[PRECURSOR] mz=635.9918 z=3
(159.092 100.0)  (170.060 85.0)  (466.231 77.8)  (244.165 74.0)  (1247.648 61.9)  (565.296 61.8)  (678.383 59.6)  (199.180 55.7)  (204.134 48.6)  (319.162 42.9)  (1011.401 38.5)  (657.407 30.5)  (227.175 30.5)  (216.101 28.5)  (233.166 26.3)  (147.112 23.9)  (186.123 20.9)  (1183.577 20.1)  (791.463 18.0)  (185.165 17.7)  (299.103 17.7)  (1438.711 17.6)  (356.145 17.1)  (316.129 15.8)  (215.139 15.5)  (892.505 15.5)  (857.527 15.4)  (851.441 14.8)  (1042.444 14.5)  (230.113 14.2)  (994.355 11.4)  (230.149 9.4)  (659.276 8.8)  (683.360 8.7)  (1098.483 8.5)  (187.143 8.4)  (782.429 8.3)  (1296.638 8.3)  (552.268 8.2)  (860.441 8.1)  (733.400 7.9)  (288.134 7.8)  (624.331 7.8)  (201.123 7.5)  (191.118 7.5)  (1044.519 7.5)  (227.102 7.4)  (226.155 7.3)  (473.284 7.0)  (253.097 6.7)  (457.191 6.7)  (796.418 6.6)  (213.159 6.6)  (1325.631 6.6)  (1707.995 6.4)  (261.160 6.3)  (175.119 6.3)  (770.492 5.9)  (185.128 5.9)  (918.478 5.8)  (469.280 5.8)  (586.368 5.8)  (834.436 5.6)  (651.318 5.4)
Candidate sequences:
1. WENTKPEETLLVFDGK (confidence 99%)
Molecular formula: C87H132N20O28
From protein: Lipoprotein carrier protein LolA (B9G79_00505, A0A1Z3N3U1)
Position in protein: 73-88
Order not fixed by the main ion series: N3-K5, P6-E8
Peak labels:
y1 147.112
W immonium 159.092
internal LV-CO 185.165
y2-H2O 186.123
internal TL-CO 187.143
internal LL-CO 199.180
y2 204.134
internal LV 213.159
internal TL 215.139
internal KP 226.155
internal PE 227.102
internal LL 227.175
internal TK 230.149
a2 288.134
b2 316.129
y3 319.162
internal PEE 356.145
internal PEET 457.191
y4 466.231
y5 565.296
y11(2+) 624.331
y6 678.383
internal PEETLL 683.360
y7 791.463
y15-H2O(2+) 851.441
y15(2+) 860.441
y8 892.505
b9-NH3 1098.483
y11 1247.648

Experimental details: The sample: organism: Bdellovibrio bacteriovorus; material: cells; extract: whole cell extract; method: Q Exactive, HCD, 120 min gradient. Enzyme used for proteolysis: trypsin. Which fragmentation method? HCD.